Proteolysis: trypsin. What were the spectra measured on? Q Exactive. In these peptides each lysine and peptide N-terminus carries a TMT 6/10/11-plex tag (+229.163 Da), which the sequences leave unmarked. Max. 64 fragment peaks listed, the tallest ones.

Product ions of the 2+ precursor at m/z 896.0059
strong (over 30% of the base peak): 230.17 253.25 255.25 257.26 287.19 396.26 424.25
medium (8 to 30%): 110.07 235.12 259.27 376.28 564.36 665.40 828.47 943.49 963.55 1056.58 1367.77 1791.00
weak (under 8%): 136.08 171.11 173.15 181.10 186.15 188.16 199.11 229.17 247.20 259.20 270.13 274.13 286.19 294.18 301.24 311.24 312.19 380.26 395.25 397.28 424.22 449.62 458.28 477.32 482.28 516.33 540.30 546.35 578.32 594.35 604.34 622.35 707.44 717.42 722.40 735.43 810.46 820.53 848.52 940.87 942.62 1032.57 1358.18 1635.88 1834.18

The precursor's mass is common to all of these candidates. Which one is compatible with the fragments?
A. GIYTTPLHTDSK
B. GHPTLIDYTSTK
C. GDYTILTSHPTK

B. Matching the b and y ions to the spectrum gives 3 for A, 15 for B and 3 for C.

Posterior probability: 99%
Assigned peaks:
  110.07 immonium H
  136.08 immonium Y
  171.11 internal PT-CO
  181.10 internal PT-H2O
  199.11 internal PT
  230.17 intact tag
  235.12 internal HP
  259.20 a1+
  287.19 b1+
  294.18 internal PTL-H2O
  312.19 internal PTL
  376.28 y1+
  396.26 a2+
  424.25 b2+
  477.32 y2+
  482.28 b7++
  540.30 internal PTLID
  546.35 y3-H2O+
  564.36 y3+
  594.35 a4+
  604.34 b4-H2O+
  622.35 b4+
  665.40 y4+
  707.44 a5+
  717.42 b5-H2O+
  735.43 b5+
  810.46 y5-H2O+
  820.53 a6+
  828.47 y5+
  848.52 b6+
  943.49 y6+
  963.55 b7+
  1056.58 y7+
  1367.77 y10+
  1791.00 prec+